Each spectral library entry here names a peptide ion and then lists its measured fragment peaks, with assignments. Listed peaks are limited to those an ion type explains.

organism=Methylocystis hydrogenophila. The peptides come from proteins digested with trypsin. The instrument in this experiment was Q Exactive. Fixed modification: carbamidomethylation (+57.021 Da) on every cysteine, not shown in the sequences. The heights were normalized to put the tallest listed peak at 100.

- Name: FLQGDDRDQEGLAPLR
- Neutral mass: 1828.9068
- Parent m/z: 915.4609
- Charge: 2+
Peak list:
[175.119 33] <y1>
[233.164 12] <a2>
[261.159 4] <b2>
[368.228 24] <y3-NH3>
[385.255 20] <y3>
[439.265 5] <y4-NH3>
[456.291 9] <y4>
[577.818 59] <y10^2>
[626.401 33] <y6>
[635.331 100] <y11^2>
[721.355 4] <y13^2>
[776.865 11] <y14-NH3^2>
[785.382 9] <y14^2>
[883.497 38] <y8>
[906.458 21] <prec-H2O^2>
[906.952 44] <prec-NH3^2>
[947.421 38] <b8>
[980.505 4] <y9-H2O>
[1204.515 24] <b10>
[1374.628 10] <b12>
[1424.687 8] <y13-NH3>
[1445.667 28] <b13>
[1655.783 11] <b15>
//
Est. probability: 99%